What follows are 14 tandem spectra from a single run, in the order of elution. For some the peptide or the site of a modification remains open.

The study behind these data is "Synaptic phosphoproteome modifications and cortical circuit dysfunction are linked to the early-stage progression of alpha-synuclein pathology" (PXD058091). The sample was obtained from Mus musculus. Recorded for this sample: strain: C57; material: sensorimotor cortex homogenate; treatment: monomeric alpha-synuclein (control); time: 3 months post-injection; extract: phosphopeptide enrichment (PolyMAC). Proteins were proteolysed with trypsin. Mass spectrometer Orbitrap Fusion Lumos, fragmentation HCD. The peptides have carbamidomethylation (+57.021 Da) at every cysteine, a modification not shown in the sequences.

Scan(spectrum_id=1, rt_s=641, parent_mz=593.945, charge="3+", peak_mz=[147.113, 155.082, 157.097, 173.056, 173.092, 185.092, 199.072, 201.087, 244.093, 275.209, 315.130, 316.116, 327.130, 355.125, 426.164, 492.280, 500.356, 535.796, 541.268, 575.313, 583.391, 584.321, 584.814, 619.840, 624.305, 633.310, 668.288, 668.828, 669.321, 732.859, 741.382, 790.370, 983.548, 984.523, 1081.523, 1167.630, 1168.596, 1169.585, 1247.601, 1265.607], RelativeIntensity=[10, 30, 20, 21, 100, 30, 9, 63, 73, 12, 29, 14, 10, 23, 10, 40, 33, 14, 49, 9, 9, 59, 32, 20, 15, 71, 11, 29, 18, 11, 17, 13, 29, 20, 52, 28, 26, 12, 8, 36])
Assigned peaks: 147.113 (y1 +K); 275.209 (y2 +K); 500.356 (y4 +PK); 1081.523 (y9); 541.268 (y9++); 1265.607 (y11 +PS); 633.310 (y11++); 668.828 (y12++ +A); 732.859 (y14++ +GA); 790.370 (y15++ +D); 201.087 (b2 +AE); 316.116 (b3 +D); 583.391 (y5-H3PO4); 983.548 (y9-H3PO4); 492.280 (y9-H3PO4++); 535.796 (y10-H3PO4++); 1167.630 (y11-H3PO4); 1247.601 (y11-H2O); 584.321 (y11-H3PO4++); 624.305 (y11-H2O++); 619.840 (y12-H3PO4++); 741.382 (y15-H3PO4++); 355.125 (b4-H2O); 426.164 (b5-H2O); 173.092 (a2); 157.097 (PS-CO internal); 173.056 (DG internal); 185.092 (PS internal); 244.093 (DGA internal); 315.130 (DGAA internal)
Ranked matches:
#1 AEDGAAPSPSSET(ph)PKKK: highly likely
Chemical formula: C71H119N20O31P
Monoisotopic mass: 1778.8088 Da
Share of listed intensity explained: 84%
Bond coverage: 8 of 16

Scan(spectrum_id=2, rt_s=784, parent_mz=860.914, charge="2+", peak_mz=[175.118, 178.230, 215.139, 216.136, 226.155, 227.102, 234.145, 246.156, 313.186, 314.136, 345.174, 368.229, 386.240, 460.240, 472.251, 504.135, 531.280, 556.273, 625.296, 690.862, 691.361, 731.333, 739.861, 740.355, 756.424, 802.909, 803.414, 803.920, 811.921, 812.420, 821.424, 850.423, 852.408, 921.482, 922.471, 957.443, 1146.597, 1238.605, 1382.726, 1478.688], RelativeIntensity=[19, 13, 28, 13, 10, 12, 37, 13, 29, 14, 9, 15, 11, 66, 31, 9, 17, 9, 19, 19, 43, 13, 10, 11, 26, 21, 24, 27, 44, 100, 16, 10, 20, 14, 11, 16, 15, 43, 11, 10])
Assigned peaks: 234.145 (y2 +SK); 460.240 (y4 +PE); 531.280 (y5 +A); 756.424 (y7 +PK); 1478.688 (y13); 216.136 (y2-H2O); 345.174 (y3-H2O); 690.862 (y13-H3PO4++); 731.333 (y13-NH3++); 215.139 (a2); 811.921 (p-H3PO4++); 313.186 (PSK internal); 314.136 (PES internal); 556.273 (PSKQD internal)
Ranked matches:
#1 ELPSKQDS(ph)PKAPESK: more likely than not
#2 ELPS(ph)KQDSPKAPESK: less likely
The doubt is over which residue is modified.

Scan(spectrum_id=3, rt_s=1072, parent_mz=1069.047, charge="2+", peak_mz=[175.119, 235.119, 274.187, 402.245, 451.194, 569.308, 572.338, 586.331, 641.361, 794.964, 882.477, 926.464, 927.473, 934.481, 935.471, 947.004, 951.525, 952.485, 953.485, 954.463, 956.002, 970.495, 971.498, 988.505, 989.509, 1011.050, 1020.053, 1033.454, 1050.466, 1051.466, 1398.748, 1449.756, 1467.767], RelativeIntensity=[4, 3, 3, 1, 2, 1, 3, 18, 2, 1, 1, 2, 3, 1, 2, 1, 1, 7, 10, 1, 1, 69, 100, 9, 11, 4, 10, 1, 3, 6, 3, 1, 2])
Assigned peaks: 572.338 (y5); 235.119 (b2 +HP); 451.194 (b4 +TD); 1398.748 (b12); 641.361 (y6-H3PO4); 794.964 (y14-H3PO4++); 951.525 (y17-H3PO4++); 1467.767 (b13-H3PO4); 882.477 (b16-H3PO4++); 947.004 (b17-H3PO4++); 1020.053 (p-H3PO4++)
Ranked matches:
#1 HPTDIRPPEQVKS(ph)PAKEK: highly likely
Chemical formula: C90H150N27O31P
Monoisotopic mass: 2136.0729 Da
Share of listed intensity explained: 10%
Bond coverage: 4 of 17

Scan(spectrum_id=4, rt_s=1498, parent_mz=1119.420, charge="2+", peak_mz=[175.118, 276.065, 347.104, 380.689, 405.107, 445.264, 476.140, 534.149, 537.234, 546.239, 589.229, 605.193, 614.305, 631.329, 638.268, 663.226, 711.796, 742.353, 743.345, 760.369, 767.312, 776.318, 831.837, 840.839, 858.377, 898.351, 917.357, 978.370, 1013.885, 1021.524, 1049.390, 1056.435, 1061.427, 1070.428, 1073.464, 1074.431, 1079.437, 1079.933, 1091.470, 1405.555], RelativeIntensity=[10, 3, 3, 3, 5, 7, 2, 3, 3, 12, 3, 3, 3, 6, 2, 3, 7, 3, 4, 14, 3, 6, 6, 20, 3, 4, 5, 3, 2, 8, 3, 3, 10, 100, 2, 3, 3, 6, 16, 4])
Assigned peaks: 175.118 (y1 +R); 445.264 (y4 +GGR); 631.329 (y6 +GE); 760.369 (y7 +E); 1091.470 (y10 +SED); 546.239 (y10++); 589.229 (b5); 614.305 (y6-NH3); 742.353 (y7-H2O); 743.345 (y7-NH3); 858.377 (y8-NH3); 1073.464 (y10-H2O); 1074.431 (y10-NH3); 537.234 (y10-H2O++); 638.268 (y12-H3PO4++); 711.796 (y13-H3PO4++); 776.318 (y14-H3PO4++); 840.839 (y15-H3PO4++); 898.351 (y16-H3PO4++); 978.370 (y17-H3PO4++); 1013.885 (y18-H3PO4++); 1049.390 (b9-H3PO4); 1070.428 (p-H3PO4++); 276.065 (CD internal); 347.104 (ACD internal); 405.107 (CDE internal); 534.149 (CDEE internal)
Ranked matches:
#1 IACDEEFS(ph)DSEDEGEGGRR: almost certain
Chemical formula: C84H129N26O42PS
Monoisotopic mass: 2236.8216 Da
Share of listed intensity explained: 81%
Bond coverage: 6 of 18

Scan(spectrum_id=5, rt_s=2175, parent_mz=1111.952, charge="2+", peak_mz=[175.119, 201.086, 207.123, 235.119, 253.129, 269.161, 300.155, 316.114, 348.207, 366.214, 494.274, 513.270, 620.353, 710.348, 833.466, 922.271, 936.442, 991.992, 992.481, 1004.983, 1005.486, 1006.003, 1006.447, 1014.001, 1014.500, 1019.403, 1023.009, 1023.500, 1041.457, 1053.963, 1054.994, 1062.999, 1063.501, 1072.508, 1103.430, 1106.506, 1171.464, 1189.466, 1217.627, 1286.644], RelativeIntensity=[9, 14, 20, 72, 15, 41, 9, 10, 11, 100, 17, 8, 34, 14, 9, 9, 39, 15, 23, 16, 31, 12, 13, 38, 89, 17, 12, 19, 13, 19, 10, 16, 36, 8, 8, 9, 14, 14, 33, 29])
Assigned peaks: 269.161 (y2 +HL); 366.214 (y3 +P); 494.274 (y5 +GA); 710.348 (y7 +SE); 936.442 (y9 +PE); 1103.430 (y10 +S(ph)); 201.086 (b2 +AE); 316.114 (b3 +D); 1019.403 (b9); 1106.506 (y11-H3PO4); 1189.466 (b11-H3PO4)
Ranked matches:
#1 AEDSYTSQHTS(ph)PESEGAPHL: highly likely
#2 AEDSYTSQHT(ph)SPESEGAPHL: less likely
The doubt is over which residue is modified.
Chemical formula: C89H132N25O40P
Monoisotopic mass: 2221.8801 Da
Share of listed intensity explained: 31%
Bond coverage: 9 of 19

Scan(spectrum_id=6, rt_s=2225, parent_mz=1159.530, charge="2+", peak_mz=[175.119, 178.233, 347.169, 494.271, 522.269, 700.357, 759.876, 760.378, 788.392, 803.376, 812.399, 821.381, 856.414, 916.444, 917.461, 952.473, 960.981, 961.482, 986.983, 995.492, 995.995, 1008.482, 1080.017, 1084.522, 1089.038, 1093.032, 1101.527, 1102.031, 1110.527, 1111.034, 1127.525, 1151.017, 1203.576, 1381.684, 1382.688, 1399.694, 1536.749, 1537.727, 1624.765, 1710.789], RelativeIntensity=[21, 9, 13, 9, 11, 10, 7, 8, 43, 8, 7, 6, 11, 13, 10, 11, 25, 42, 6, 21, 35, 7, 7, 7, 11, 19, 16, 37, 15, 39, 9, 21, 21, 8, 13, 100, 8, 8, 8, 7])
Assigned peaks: 175.119 (y1 +R); 347.169 (y3 +GD); 788.392 (y7); 916.444 (y8 +Q); 1203.576 (y10 +TW); 1399.694 (y12 +PV); 700.357 (y12++); 1536.749 (y13 +H); 812.399 (y14++ +S); 1710.789 (y15 +S); 960.981 (y17++ +PI); 1084.522 (y9-H2O); 1381.684 (y12-H2O); 1382.688 (y12-NH3); 759.876 (y13-H2O++); 760.378 (y13-NH3++); 952.473 (y17-NH3++); 995.492 (y18-H3PO4++); 821.381 (b8-H3PO4); 1110.527 (p-H3PO4++); 1151.017 (p-NH3++); 522.269 (PISSH internal); 961.482 (y17++ isotope); 995.995 (y18-H3PO4++ isotope)
Ranked matches:
#1 ETS(ph)PISSHPVTWQPSKEGDR: highly likely
Chemical formula: C96H149N28O37P
Monoisotopic mass: 2317.0376 Da
Share of listed intensity explained: 69%
Bond coverage: 10 of 19

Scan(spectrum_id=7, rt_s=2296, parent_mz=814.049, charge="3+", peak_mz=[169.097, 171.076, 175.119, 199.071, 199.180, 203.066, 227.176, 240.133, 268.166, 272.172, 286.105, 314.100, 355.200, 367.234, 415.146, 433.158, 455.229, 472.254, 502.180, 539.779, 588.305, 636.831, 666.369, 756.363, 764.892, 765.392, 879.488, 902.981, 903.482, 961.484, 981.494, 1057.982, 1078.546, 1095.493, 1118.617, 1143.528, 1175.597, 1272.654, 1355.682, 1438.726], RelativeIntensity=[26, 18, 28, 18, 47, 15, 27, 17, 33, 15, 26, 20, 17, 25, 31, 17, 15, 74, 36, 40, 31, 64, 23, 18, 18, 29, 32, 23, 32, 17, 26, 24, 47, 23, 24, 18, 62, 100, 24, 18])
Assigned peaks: 175.119 (y1 +R); 666.369 (y5); 981.494 (y8 +PSM); 1078.546 (y9 +P); 539.779 (y9++); 1175.597 (y10 +P); 588.305 (y10++); 1272.654 (y11 +P); 636.831 (y11++); 433.158 (b4); 1355.682 (y12-H2O); 199.071 (b2-H2O); 314.100 (b3-H2O); 415.146 (b4-H2O); 502.180 (b5-H3PO4); 169.097 (PA internal); 203.066 (SD internal); 268.166 (PAV internal); 367.234 (PAVV internal)
Ranked matches:
#1 (ac)-SSDTS(ph)PAVVTTPPPPSMPHKER: about even
#2 (ac)-SSDTSPAVVTT(ph)PPPPSMPHKER: less likely
#3 (ac)-S(ph)SDTSPAVVTTPPPPSMPHKER: less likely
#4 (ac)-SS(ph)DTSPAVVTTPPPPSMPHKER: less likely
The doubt is over which residue is modified.

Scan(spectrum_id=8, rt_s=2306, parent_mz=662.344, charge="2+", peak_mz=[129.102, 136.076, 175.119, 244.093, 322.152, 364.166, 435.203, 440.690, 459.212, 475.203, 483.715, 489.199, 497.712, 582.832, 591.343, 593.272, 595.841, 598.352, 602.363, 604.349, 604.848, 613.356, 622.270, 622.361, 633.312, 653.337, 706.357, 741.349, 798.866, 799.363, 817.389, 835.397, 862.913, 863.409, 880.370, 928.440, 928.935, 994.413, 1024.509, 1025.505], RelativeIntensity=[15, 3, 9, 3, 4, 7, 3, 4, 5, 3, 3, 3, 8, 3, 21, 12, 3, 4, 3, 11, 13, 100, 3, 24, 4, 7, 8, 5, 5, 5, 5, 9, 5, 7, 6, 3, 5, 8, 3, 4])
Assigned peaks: 175.119 (y1 +R); 602.363 (y5); 835.397 (b7); 817.389 (b7-H2O); 613.356 (p-H3PO4++); 653.337 (p-H2O++)
Ranked matches:
#1 S(ph)PLRTSINSLR: about even
#2 SPLRTS(ph)INSLR: less likely
#3 SPLRT(ph)SINSLR: less likely
The doubt is over which residue is modified.

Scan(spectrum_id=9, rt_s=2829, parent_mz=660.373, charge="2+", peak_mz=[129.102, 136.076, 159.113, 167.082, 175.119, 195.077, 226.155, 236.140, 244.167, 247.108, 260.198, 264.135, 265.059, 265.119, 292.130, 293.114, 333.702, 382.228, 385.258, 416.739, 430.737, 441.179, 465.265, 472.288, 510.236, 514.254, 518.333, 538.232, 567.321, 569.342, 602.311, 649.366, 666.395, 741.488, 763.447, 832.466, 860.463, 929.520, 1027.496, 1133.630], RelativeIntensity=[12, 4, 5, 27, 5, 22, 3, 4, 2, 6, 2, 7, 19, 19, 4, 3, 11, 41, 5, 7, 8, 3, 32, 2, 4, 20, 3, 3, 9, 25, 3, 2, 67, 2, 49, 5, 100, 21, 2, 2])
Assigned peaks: 260.198 (y2 +KL); 741.488 (y7); 1133.630 (y10 +PKS(ph)); 567.321 (y10++); 518.333 (y10-H3PO4++); 159.113 (a2)
Ranked matches:
#1 SVPKS(ph)PVLATKL: highly likely
Chemical formula: C57H103N14O19P
Monoisotopic mass: 1318.7262 Da
Share of listed intensity explained: 4%
Bond coverage: 3 of 11

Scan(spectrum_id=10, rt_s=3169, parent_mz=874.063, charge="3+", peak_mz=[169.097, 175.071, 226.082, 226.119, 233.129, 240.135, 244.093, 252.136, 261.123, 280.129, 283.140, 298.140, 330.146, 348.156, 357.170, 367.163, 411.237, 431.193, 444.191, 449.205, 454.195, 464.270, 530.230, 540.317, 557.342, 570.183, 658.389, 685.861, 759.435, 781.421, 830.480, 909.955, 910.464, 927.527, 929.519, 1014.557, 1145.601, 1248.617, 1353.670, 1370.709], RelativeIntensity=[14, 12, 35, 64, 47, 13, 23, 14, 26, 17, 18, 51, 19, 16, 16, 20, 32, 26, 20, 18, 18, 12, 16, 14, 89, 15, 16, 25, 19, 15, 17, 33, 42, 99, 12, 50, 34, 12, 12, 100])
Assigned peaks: 557.342 (y5); 658.389 (y6 +T); 759.435 (y7 +T); 830.480 (y8 +A); 927.527 (y9 +P); 464.270 (y9++); 1014.557 (y10 +S); 1145.601 (y11 +M); 1370.709 (y13 +PQ); 685.861 (y13++); 909.955 (y17++); 175.071 (b2 +SS); 570.183 (b5 +S(ph)LD); 540.317 (y5-NH3); 1353.670 (y13-NH3); 244.093 (b3-H3PO4); 169.097 (PA internal); 226.119 (PQ internal); 233.129 (PY-CO internal); 261.123 (PY internal); 283.140 (PAN internal); 330.146 (MTP internal); 348.156 (PYS internal); 411.237 (PANK internal); 444.191 (PQMS internal); 449.205 (TPYS internal); 910.464 (y17++ isotope)
Ranked matches:
#1 SSS(ph)LDMTPYSTPQMSPATTPANKK: about even
#2 SSSLDMT(ph)PYSTPQMSPATTPANKK: less likely
#3 SS(ph)SLDMTPYSTPQMSPATTPANKK: less likely
The doubt is over which residue is modified.

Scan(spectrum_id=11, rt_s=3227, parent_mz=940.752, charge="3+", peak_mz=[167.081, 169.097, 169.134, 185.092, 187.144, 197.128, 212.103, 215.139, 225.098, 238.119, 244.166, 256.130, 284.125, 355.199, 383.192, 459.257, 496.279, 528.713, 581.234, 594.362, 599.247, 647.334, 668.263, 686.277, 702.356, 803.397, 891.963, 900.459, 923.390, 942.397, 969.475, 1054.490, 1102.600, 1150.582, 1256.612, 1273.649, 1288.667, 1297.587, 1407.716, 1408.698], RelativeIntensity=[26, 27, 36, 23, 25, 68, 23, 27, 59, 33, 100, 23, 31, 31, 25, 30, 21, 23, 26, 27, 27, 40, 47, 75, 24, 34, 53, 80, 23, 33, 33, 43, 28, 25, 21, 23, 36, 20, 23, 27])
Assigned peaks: 244.166 (y2 +PK); 459.257 (y4 +SQ); 702.356 (y6 +GW); 803.397 (y7 +T); 900.459 (y8 +P); 225.098 (b2 +SH); 599.247 (b6); 686.277 (b7 +S); 1054.490 (b11); 355.199 (y3-NH3); 969.475 (y9-H3PO4); 1407.716 (y13-H3PO4); 581.234 (b6-H2O); 668.263 (b7-H2O); 923.390 (b10-H2O); 1297.587 (b14-H2O); 167.081 (SP-H2O internal); 185.092 (SP internal); 212.103 (PN internal); 238.119 (ASP-H2O internal); 256.130 (ASP internal)
Ranked matches:
#1 SHSESASPSALSSSPNNLS(ph)PTGWSQPK: highly likely
Chemical formula: C115H179N34O47P
Monoisotopic mass: 2819.2399 Da
Share of listed intensity explained: 57%
Bond coverage: 9 of 26

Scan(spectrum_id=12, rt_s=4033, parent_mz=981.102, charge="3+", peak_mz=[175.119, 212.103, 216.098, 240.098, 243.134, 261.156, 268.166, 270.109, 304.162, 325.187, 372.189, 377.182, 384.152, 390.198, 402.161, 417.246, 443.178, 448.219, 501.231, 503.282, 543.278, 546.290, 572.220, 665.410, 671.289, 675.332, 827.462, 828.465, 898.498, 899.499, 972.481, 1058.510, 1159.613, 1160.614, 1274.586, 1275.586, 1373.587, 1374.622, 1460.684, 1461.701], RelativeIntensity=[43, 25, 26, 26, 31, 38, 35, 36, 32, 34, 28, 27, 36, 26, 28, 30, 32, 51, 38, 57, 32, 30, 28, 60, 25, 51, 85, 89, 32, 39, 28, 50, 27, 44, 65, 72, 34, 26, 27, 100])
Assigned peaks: 175.119 (y1 +R); 304.162 (y2 +E); 417.246 (y3 +L); 546.290 (y4 +E); 675.332 (y5 +E); 543.278 (b5); 1058.510 (y9-H3PO4); 1274.586 (y11-H3PO4); 268.166 (b3-H2O); 443.178 (PETD internal); 572.220 (PETDE internal); 671.289 (PETDEV internal); 1275.586 (y11-H3PO4 isotope)
Ranked matches:
#1 ATLEQPETDEVEQVSESNS(ph)IEELER: about even
#2 ATLEQPETDEVEQVSES(ph)NSIEELER: about even
The doubt is over which residue is modified.
Probable co-eluting peptide: DATNVGDEGGFAPNILENK (2+), giving 261.156 (y2); 390.198 (y3); 402.161 (b4); 501.231 (b5); 503.282 (y4); 827.462 (y7); 898.498 (y8); 1159.613 (y11)

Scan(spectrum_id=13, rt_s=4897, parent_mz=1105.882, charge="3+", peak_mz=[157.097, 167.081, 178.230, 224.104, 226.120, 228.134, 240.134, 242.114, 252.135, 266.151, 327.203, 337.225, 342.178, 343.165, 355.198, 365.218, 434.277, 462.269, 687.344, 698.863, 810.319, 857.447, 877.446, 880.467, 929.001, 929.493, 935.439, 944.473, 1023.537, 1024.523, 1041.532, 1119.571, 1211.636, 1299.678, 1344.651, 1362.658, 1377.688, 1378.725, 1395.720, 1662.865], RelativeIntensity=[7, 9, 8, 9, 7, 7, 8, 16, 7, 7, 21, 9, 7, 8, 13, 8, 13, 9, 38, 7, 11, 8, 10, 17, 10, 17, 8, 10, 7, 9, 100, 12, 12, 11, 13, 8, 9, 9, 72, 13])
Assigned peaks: 252.135 (y5++); 687.344 (y7 +PS); 857.447 (y9 +GL); 944.473 (y10 +S); 1041.532 (y11 +P); 1211.636 (y13 +GL); 1395.720 (y15 +PS); 1662.865 (y18 +PGL); 880.467 (y19++ +P); 929.001 (y20++ +P); 228.134 (b2 +LN); 342.178 (b3 +N); 1023.537 (y11-H2O); 1024.523 (y11-NH3); 1377.688 (y15-H2O); 224.104 (PSG-H2O internal); 242.114 (PSG internal); 355.198 (GLPS internal); 365.218 (PPGL internal); 462.269 (PPPGL internal)
Ranked matches:
#1 LNNLS(ph)PASHLASSSPPPGLPSGLPSGLPSGSPSR: about even
#2 LNNLSPASHLASSS(ph)PPPGLPSGLPSGLPSGSPSR: less likely
#3 LNNLSPAS(ph)HLASSSPPPGLPSGLPSGLPSGSPSR: less likely
#4 LNNLSPASHLAS(ph)SSPPPGLPSGLPSGLPSGSPSR: less likely
The doubt is over which residue is modified.

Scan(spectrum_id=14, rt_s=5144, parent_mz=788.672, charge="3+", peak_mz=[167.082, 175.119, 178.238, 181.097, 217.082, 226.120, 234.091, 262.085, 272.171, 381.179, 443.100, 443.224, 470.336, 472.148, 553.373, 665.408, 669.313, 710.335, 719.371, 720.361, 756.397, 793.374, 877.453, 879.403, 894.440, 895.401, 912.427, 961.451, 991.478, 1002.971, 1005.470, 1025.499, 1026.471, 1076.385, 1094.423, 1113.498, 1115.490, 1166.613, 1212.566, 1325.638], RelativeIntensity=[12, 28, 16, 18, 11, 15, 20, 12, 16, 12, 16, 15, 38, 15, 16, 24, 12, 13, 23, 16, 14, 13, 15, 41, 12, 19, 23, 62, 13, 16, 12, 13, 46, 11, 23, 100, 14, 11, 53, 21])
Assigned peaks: 175.119 (y1 +R); 443.224 (y3 +HM); 719.371 (y5 +YL); 879.403 (y6 +C); 1026.471 (y7 +F); 1113.498 (y8 +S); 1212.566 (y9 +V); 1325.638 (y10 +L); 961.451 (y16++); 262.085 (b2 +CT); 443.100 (b3 +T(ph)); 1002.971 (y17-H3PO4++); 234.091 (a2); 217.082 (SE internal); 381.179 (PPAD internal)
Ranked matches:
#1 CTT(ph)PPADSELVSFCYLHMR: almost certain
Chemical formula: C98H151N26O34PS3
Monoisotopic mass: 2362.9786 Da
Share of listed intensity explained: 54%
Bond coverage: 10 of 18